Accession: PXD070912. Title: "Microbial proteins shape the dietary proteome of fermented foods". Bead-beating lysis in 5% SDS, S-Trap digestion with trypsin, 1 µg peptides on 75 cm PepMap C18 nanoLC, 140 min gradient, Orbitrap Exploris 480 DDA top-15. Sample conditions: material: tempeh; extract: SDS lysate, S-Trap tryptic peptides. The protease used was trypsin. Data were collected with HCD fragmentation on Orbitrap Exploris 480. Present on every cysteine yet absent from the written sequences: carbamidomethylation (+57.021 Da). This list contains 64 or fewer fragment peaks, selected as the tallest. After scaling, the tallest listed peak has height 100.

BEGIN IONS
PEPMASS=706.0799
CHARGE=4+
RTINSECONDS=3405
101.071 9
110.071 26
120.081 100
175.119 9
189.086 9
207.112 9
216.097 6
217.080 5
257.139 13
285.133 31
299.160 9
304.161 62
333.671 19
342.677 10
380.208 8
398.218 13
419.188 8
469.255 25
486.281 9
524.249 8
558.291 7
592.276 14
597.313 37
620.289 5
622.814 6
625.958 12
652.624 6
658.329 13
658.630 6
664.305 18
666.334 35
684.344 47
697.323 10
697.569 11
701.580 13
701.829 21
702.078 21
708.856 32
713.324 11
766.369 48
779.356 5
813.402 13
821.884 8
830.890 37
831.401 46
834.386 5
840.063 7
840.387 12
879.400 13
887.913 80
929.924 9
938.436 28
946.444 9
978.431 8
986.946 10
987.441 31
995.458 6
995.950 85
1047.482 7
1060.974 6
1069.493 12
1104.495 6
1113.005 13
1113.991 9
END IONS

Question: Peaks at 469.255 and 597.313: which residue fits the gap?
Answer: Taking the difference yields 128.058, in agreement with glutamine (Q), residue mass 128.059.

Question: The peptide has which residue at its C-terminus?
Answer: Arginine (R)

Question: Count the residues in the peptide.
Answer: 24 residues in total.

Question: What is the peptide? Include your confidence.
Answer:
#1 HFLAQSFN[Deamidated]TNEDTAEKLRSPDDER: 99%

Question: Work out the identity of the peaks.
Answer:
y1: 175.119
y2: 304.161
y3: 419.188
y9^2+: 558.291
y10^2+: 622.814
y11^2+: 658.329
y12^2+: 708.856
y13^2+: 766.369
y14^2+: 830.890
y15^2+: 887.913
y15^3+: 592.276
y16^2+: 938.436
y16^3+: 625.958
y17^2+: 995.950
y17^3+: 664.305
y18^2+: 1069.493
y18^3+: 713.324
y19^2+: 1113.005
b2: 285.133
b3: 398.218
b4: 469.255
b5: 597.313
b5^2+: 299.160
b6: 684.344
b6^2+: 342.677
b8: 946.444
b9: 1047.482
b9^2+: 524.249
y14-H2O^2+: 821.884
y15-NH3^2+: 879.400
y16-NH3^2+: 929.924
y17-H2O^2+: 986.946
y17-NH3^2+: 987.441
y18-NH3^2+: 1060.974
y19-NH3^2+: 1104.495
b3-H2O: 380.208
b6-H2O: 666.334
b6-H2O^2+: 333.671
b7-H2O: 813.402
a2: 257.139
precursor-H2O^4+: 701.580
precursor-NH3^4+: 701.829
int(N[Deamidated]T-CO): 189.086
int(QS): 216.097
int(N[Deamidated]T): 217.080
imm. Q: 101.071
imm. H: 110.071
imm. F: 120.081
precursor-NH3^4+ M+1: 702.078

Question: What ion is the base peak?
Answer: Peak m/z 120.081 -> imm. F: the immonium ion of phenylalanine.

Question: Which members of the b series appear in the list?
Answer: b2, b3, b4, b5, b6, b8 and b9.

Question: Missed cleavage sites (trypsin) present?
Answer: The chain stayed uncut after K16 and R18, which makes 2.

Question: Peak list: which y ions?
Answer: y1, y2, y3, y9, y10, y11, y12, y13, y14, y15, y16, y17, y18 and y19.